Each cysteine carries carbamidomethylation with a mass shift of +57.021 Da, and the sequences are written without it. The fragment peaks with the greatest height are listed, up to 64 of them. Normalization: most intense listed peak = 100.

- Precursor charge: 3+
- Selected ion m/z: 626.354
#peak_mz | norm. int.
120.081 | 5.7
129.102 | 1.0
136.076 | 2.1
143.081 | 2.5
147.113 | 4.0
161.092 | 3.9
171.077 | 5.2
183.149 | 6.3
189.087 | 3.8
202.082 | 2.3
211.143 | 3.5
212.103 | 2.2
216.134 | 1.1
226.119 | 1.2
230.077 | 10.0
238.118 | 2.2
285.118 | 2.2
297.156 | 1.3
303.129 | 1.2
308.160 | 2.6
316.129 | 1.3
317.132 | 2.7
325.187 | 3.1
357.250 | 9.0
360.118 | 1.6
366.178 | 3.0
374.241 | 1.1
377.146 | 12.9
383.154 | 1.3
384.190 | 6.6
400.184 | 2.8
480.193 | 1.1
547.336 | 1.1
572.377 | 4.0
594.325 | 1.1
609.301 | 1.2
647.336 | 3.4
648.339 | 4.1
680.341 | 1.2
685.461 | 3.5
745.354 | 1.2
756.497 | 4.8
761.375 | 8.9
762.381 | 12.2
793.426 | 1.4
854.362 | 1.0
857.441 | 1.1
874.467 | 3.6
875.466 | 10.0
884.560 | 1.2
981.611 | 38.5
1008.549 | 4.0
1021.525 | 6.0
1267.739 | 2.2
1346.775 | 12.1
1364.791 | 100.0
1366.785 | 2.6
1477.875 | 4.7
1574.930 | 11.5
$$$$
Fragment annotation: 147.11 = y1 +K | 357.25 = y3 +PI | 572.38 = y5 +SK | 685.46 = y6 +I | 756.50 = y7 +A | 884.56 = y8 +Q | 981.61 = y9 +P | 1267.74 = y12 +GTQ | 1364.79 = y13 +P | 1477.88 = y14 +L | 1574.93 = y15 +P | 189.09 = b2 +ST | 303.13 = b3 +N | 400.18 = b4 +P | 129.10 = y1-H2O | 1346.78 = y13-H2O | 171.08 = b2-H2O | 285.12 = b3-H2O | 383.15 = b4-NH3 | 161.09 = a2 | 183.15 = int(PL-CO) | 211.14 = int(PL) | 212.10 = int(NP) | 216.13 = int(SK) | 226.12 = int(QP) | 297.16 = int(PQA) | 325.19 = int(NPL) | 384.19 = int(PGTQ) | 594.33 = int(PLPGTQ) | 609.30 = int(PGTQPQ)
Ranking:
- STNPLPGTQPQAISKPIK	0.99
Matched intensity: 68%
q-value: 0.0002
From protein: Mitochondrial dicarboxylate carrier (LOC113492156, A0A7E5VAI9)
Location: 14-31
Organism: Trichoplusia ni

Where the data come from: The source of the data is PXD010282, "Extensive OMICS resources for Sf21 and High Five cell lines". Organisms in this study: Spodoptera frugiperda and Trichoplusia ni. Experimental condition: strain: High Five; material: cells; extract: tryptic peptides, high pH reversed-phase prefractionated; method: MaxQuant Andromeda peak list, HCD FTMS. Proteins were proteolysed with trypsin. Fragments with a clear isotope pattern were recalculated as singly charged ions.